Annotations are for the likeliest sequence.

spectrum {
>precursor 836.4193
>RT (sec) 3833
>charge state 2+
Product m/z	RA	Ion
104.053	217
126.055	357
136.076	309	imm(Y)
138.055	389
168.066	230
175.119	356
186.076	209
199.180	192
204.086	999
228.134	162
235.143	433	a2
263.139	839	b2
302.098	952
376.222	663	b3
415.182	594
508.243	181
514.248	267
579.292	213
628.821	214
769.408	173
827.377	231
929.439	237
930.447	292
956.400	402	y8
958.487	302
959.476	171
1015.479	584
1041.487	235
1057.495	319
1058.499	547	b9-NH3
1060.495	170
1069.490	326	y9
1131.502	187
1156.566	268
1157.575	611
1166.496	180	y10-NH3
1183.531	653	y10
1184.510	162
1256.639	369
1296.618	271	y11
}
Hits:
  YVLINIEDDQGHQK | 0.90
Formula: C73H114N20O25 | Error: -1.4 ppm | Explained intensity: 32% | Bonds covered: 5 of 13 | Measured neutral mass: 1670.824 Da

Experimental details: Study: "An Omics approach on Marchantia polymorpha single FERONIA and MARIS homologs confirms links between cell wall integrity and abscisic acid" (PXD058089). Origin (species): Marchantia polymorpha. The sample: run type: fraction series; material: thallus with rhizoids; pooled conditions: Tak-1, Tak-2, Mpfer-1, Mpmri-1; extract: strong cation exchange fractionation; fraction: SCX fraction 7. The proteins were cleaved with trypsin. Acquired on Q Exactive Plus with HCD.